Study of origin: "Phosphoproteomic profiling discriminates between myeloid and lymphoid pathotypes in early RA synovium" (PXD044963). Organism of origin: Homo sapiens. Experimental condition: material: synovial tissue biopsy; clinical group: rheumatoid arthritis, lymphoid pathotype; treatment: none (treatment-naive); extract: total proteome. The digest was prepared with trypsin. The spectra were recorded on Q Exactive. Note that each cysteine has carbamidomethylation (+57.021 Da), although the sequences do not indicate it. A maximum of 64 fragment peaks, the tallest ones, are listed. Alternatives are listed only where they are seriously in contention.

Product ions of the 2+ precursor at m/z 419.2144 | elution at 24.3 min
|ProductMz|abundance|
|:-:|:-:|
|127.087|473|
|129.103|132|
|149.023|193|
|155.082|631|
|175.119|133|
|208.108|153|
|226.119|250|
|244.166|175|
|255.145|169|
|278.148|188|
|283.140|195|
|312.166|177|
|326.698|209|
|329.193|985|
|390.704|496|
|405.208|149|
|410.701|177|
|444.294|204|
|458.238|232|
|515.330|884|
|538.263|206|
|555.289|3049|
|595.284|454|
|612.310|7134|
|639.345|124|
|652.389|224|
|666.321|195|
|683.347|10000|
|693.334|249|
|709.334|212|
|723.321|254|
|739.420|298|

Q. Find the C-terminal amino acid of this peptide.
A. The residue is arginine (R).

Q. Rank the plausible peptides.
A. GPAGPQ(+0.98)GPR (very strong, 99%)

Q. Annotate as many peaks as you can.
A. 127.087 = a2, 155.082 = b2, 175.119 = y1, 208.108 = b3-H2O, 226.119 = b3, 255.145 = y2-NH3, 278.148 = y5 2+, 283.140 = b4, 312.166 = y3-NH3, 329.193 = y3, 390.704 = y8 2+, 410.701 = precursor-NH3 2+, 458.238 = y4, 538.263 = y5-NH3, 555.289 = y5, 595.284 = y6-NH3, 612.310 = y6, 666.321 = y7-NH3, 683.347 = y7

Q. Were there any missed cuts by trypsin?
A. Zero missed sites.